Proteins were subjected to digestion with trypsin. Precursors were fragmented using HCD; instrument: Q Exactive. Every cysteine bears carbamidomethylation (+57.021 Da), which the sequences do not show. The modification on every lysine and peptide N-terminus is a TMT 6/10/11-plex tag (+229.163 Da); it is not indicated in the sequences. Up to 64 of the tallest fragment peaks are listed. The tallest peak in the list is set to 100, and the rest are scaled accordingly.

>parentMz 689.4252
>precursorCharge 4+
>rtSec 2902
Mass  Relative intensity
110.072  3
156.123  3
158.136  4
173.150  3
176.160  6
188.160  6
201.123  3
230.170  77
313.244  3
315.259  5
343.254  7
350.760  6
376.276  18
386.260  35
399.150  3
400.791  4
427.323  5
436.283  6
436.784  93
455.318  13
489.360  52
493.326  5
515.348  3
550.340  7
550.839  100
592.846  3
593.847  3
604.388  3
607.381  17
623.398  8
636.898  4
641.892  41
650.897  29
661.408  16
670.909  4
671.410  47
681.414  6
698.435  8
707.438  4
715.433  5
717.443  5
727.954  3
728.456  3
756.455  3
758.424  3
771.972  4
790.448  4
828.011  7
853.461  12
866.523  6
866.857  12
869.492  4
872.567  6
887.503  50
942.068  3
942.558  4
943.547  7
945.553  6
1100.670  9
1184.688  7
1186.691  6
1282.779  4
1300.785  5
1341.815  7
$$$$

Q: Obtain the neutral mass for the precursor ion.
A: Computed: 2753.672 Da. Method: (m/z − 1.00728) × 4.

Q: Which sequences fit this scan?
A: IKGDLDISIPKPEGDLK (firm)

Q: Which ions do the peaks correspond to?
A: {"y(1)": 376.276, "y(2)": 489.360, "y(3)": 604.388, "y(4)": 661.408, "y(5)": 790.448, "y(6)": 887.503, "y(8)": 1341.815, "y(8)²⁺": 671.410, "y(9)²⁺": 727.954, "y(11)²⁺": 828.011, "y(13)²⁺": 942.068, "b(1)": 343.254, "b(2)²⁺": 350.760, "b(4)": 872.567, "b(4)²⁺": 436.784, "b(5)²⁺": 493.326, "b(6)": 1100.670, "b(6)²⁺": 550.839, "b(7)²⁺": 607.381, "b(8)": 1300.785, "b(8)²⁺": 650.897, "b(9)²⁺": 707.438, "b(11)³⁺": 623.398, "y(6)-H2O": 869.492, "b(8)-H2O": 1282.779, "b(8)-H2O²⁺": 641.892, "b(9)-H2O²⁺": 698.435, "a(1)": 315.259, "internal IS": 201.123, "internal PEGD": 399.150, "internal PK-CO": 427.323, "internal PK": 455.318, "internal PKPE": 681.414, "internal PKPEGD": 853.461, "whole tag": 230.170, "y(9)²⁺ M+1": 728.456}

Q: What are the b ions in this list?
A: b1, b2, b4, b5, b6, b7, b8, b9 and b11.

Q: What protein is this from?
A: AHNAK nucleoprotein (Ahnak, E9Q616), residues 4311 to 4327.

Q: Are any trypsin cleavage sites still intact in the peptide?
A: 1, C-terminal to K2.

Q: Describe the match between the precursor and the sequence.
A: The expected m/z is 689.4251, making the error +0.1 ppm.